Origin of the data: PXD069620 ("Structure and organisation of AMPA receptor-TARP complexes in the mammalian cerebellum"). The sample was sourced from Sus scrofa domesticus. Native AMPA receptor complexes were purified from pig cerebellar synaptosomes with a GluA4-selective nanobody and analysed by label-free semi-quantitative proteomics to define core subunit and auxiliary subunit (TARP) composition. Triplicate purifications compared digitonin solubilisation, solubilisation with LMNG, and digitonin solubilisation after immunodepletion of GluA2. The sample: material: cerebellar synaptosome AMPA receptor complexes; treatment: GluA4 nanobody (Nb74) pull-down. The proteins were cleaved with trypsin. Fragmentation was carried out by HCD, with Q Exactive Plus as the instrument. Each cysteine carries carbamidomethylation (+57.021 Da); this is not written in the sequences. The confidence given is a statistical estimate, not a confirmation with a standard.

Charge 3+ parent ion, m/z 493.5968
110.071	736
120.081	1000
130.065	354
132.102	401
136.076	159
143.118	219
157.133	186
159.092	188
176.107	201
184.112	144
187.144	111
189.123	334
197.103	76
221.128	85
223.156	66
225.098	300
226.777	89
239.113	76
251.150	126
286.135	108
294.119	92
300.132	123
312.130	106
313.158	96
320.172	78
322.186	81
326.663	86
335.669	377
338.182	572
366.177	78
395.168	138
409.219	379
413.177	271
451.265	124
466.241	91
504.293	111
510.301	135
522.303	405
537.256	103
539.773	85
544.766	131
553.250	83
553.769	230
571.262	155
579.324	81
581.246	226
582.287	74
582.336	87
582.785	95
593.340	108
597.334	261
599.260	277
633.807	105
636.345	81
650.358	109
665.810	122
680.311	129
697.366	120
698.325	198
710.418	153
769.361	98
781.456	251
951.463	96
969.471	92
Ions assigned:
mz,ion
110.071,imm. H
338.182,int(LSH)
132.102,y1
409.219,int(ALSH)
189.123,y2
225.098,int(SH)
599.260,b5
413.177,b4
597.334,y6
781.456,y8
553.769,b10^2
581.246,b5-H2O
698.325,b6
159.092,imm. W
571.262,a5
710.418,y7
395.168,b4-H2O
510.301,y5
544.766,b10-H2O^2
680.311,b6-H2O
251.150,int(HI)
451.265,int(LSHI)
300.132,b5^2
312.130,b3
769.361,b7
951.463,b9-H2O
969.471,b9
294.119,b3-H2O
322.186,int(HIA)
579.324,y6-H2O
320.172,int(LSH-H2O)
197.103,int(SH-CO)
239.113,int(HT)
223.156,int(HI-CO)
Shortlist:
* SSHTWVALSHIAGL (99%)
PTMs: none
Elemental formula: C67H103N19O19
Error: +0.5 ppm
Matched intensity: 57%
Backbone bonds with an ion: 10 of 13
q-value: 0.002
Neutral mass: 1477.769 Da
Peptide ends: one end was not made by the enzyme